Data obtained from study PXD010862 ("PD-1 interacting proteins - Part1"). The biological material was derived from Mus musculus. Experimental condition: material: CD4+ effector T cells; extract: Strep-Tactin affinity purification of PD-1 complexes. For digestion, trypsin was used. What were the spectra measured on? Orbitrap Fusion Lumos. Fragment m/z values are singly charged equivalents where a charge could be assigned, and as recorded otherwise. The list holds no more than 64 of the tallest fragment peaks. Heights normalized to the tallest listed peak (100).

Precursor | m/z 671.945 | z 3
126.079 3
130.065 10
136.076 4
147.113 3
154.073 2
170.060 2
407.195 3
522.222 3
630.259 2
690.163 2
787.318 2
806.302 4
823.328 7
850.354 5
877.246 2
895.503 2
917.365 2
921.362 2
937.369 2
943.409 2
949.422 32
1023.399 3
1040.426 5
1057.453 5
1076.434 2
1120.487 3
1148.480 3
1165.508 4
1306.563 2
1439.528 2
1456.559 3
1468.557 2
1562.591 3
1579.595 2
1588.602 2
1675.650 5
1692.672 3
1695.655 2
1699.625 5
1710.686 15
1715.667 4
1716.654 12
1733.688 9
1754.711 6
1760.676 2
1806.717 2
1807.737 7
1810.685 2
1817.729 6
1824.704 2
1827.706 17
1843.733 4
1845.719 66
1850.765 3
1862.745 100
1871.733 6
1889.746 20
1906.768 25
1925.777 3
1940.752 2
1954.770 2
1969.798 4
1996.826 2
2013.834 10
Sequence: YPIEHGIITNWDDMEK with an iron(III) ion in place of three protons (+52.911 Da); the site is not settled
Match probability: 40%
Precursor neutral mass: 2012.813 Da
Peak annotations:
136.076 imm(Y)
147.113 y1
407.195 y3
522.222 y4
690.163 y5
917.365 y15-NH3(2+)
1850.765 y15
2013.834 precursor